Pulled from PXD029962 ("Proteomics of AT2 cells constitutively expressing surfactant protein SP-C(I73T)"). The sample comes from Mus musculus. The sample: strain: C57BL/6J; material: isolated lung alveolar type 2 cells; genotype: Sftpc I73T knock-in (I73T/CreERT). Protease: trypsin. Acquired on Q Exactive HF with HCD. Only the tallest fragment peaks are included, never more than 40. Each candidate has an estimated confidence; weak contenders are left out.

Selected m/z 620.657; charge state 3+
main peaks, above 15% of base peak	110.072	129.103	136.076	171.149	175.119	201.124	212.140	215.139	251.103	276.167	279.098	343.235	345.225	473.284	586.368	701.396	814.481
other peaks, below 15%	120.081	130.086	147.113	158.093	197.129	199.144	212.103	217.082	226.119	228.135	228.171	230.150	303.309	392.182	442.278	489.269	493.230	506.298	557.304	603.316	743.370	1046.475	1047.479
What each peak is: y_1-NH3 (158.093), a_2 (171.149), y_1 (175.119), b_2 (199.144), y_3 (345.225), b_4 (442.278), y_4 (473.284), b_5 (557.304), y_5 (586.368), y_6 (701.396), b_7 (743.370), y_7 (814.481), b_10 (1046.475), b_10 isotope (1047.479)
Candidate: VVSRN(deam)GESSELDLQGIR 98%
Modifications: deamidation on N5; Calculated monoisotopic mass: 1858.9385 Da; Matched intensity: 29%; From protein: Protein canopy homolog 2 (Cnpy2, Q9QXT0); Position in protein: 108-124